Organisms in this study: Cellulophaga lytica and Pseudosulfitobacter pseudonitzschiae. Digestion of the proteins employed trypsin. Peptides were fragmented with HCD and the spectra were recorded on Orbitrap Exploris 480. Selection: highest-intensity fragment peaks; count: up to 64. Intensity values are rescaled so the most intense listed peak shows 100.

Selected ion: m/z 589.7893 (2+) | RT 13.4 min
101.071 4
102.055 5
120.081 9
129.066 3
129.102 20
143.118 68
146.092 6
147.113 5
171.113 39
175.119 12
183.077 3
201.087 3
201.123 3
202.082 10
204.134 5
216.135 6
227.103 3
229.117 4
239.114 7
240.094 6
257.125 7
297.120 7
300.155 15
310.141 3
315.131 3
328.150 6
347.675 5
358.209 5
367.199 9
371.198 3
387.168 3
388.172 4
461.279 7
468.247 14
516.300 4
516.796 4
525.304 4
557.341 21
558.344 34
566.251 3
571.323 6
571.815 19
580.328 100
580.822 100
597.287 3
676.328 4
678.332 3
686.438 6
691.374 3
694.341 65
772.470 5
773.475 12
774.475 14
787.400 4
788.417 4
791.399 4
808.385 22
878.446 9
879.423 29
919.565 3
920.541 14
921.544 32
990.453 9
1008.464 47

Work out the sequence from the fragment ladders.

Since the precursor at m/z 589.7893 has charge 2+, its neutral mass is 1177.564 Da.

Stepping through the y ions from the C-terminus, beginning from water plus a proton (19.018):
y1 147.113: +128.095 = K
y2 204.134: +57.021 = G
y3 367.199: +163.065 = Y
y4 468.247: +101.048 = T
y5 597.287: +129.040 = E
y6 694.341: +97.054 = P
y7 808.385: +114.044 = N
y8 879.423: +71.038 = A
y9 1008.464: +129.041 = E
What remains between the final y ion and the whole peptide (MH+)? 170.11 = a gap that fits A + V, or G + L/I (order open)

b series, N-terminal residue first, counted from a proton (1.007):
b2 171.113: +170.106 = a gap that fits A + V, or G + L/I (order open)
b3 300.155: +129.042 = E

Result: <gap 170.106>EANPETYGK, incomplete where a mass is shown.

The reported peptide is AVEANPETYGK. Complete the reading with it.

Gap 170.106 -> AV (170.106)
The peptide's calculated mass is 1177.562 Da.

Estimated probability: 99%
Fragment matches: {"102.055": "immonium E", "129.102": "y1-H2O+", "143.118": "a2+", "147.113": "y1+", "171.113": "b2+", "204.134": "y2+", "297.120": "EAN-H2O internal", "300.155": "b3+", "310.141": "PET-H2O internal", "315.131": "EAN internal", "328.150": "PET internal", "347.675": "y6++", "367.199": "y3+", "468.247": "y4+", "597.287": "y5+", "676.328": "y6-H2O+", "694.341": "y6+", "808.385": "y7+", "879.423": "y8+", "990.453": "y9-H2O+", "1008.464": "y9+"}